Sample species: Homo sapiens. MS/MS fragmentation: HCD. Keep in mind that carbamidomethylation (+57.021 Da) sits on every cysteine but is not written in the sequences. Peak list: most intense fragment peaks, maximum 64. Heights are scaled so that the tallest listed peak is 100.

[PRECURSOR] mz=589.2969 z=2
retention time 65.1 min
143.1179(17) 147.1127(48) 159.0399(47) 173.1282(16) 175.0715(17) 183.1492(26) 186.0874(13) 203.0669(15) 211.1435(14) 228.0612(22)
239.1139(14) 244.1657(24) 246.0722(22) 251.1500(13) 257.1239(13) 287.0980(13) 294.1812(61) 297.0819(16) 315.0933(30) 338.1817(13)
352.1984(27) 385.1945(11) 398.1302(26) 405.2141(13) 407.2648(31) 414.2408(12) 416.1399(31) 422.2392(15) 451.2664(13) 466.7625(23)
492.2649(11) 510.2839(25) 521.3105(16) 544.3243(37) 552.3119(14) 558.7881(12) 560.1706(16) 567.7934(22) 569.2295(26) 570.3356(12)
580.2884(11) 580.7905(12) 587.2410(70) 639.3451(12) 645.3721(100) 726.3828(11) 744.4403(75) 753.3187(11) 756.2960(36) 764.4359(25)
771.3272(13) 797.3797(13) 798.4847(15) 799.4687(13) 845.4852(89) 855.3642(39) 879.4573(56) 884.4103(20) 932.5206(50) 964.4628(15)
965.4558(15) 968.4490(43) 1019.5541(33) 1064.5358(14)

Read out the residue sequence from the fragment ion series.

Given a precursor m/z of 589.2969 and a charge of 2+, the neutral mass equals 1176.579 Da.

y series, reading in from the C-terminus, initial value water plus a proton (19.018):
y1 147.1127: +128.0949 = K
y2 294.1812: +147.0685 = F
y3 407.2648: +113.0836 = L/I
y4 544.3243: +137.0595 = H
y5 645.3721: +101.0478 = T
y6 744.4403: +99.0682 = V
y7 845.4852: +101.0449 = T
y8 932.5206: +87.0354 = S
y9 1019.5541: +87.0335 = S
The gap from the last y ion to the whole peptide (MH+) is 158.03, which corresponds to D with the terminal +43.01

b series | from N-terminus | start H+ (1.007):
b1 159.0399: +158.0326 = D with the terminal +43.01
b2 246.0722: +87.0323 = S
b 771.3272: +525.2550 = a gap (residues unknown)
b 884.4103: +113.0831 = L/I
Subtract the last b ion from the whole peptide (MH+, less water): 275.17 = a gap (could be F + K, in either order)

(+43.01)-DSSTVTHLFK matches; calculated mass 1176.578 Da. The masses do not tell L from I, so that choice is not read from the ladders.

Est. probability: 99%
Fragment ions: {"645.3721": "y(5)+", "845.4852": "y(7)+", "744.4403": "y(6)+", "294.1812": "y(2)+", "932.5206": "y(8)+", "147.1127": "y(1)+", "159.0399": "b(1)+", "544.3243": "y(4)+", "1019.5541": "y(9)+", "416.1399": "b(4)-H2O+", "407.2648": "y(3)+", "315.0933": "b(3)-H2O+", "352.1984": "internal-THL", "510.2839": "y(9)++", "466.7625": "y(8)++", "246.0722": "b(2)+", "228.0612": "b(2)-H2O+", "884.4103": "b(8)+", "175.0715": "internal-SS", "239.1139": "internal-TH", "251.1500": "internal-HL", "451.2664": "internal-VTHL", "338.1817": "internal-VTH", "771.3272": "b(7)+", "414.2408": "y(7)-H2O++", "580.7905": "precursor-H2O++ 13C", "753.3187": "b(7)-H2O+", "580.2884": "precursor-H2O++"}